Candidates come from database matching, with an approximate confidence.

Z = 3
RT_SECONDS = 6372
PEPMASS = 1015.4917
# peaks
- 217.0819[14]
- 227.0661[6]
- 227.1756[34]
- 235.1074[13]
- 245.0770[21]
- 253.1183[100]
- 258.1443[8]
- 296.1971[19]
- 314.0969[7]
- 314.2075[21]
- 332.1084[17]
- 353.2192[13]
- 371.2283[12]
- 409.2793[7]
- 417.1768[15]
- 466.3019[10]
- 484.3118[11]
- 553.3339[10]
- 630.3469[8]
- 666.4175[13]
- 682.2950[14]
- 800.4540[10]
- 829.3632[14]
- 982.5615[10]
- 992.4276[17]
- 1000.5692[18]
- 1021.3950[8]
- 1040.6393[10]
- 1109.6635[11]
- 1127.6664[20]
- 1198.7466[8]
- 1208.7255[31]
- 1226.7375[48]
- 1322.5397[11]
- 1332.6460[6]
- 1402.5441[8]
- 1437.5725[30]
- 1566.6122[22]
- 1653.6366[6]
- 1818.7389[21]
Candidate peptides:
1. LISLGLSLKDSVPGFDGAHFYGGSEDESF: 90%
PTMs: none; Formula: C138H202N32O46; Theoretical neutral mass: 3043.4451 Da; Matched intensity: 71%; From protein: DNA-directed RNA polymerase subunit alpha (NMQ05_14460, A0ACD4B485); Measured neutral mass: 3043.453 Da
Peaks accounted for: internal-SE = 217.0819, internal-ED-H2O = 227.0661, b(2) = 227.1756, y(2)-H2O = 235.1074, internal-ED = 245.0770, y(2) = 253.1183, internal-SLG = 258.1443, b(3)-H2O = 296.1971, internal-SED-H2O = 314.0969, b(3) = 314.2075, internal-SED = 332.1084, internal-ISLG = 371.2283, b(4)-H2O = 409.2793, internal-PGFD = 417.1768, b(5)-H2O = 466.3019, b(5) = 484.3118, b(7)-H2O = 666.4175, b(10) = 1040.6393, b(11)-H2O = 1109.6635, b(11) = 1127.6664, a(12) = 1198.7466, b(12)-H2O = 1208.7255, b(12) = 1226.7375, y(13) = 1402.5441, y(17) = 1818.7389

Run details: This sample is of Microbacterium sp. origin. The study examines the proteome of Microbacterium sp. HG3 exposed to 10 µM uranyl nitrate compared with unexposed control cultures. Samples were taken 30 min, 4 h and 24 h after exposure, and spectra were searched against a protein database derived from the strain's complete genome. Sample details: strain: HG3. Digestion protease: trypsin. Acquisition was done on Q Exactive HF.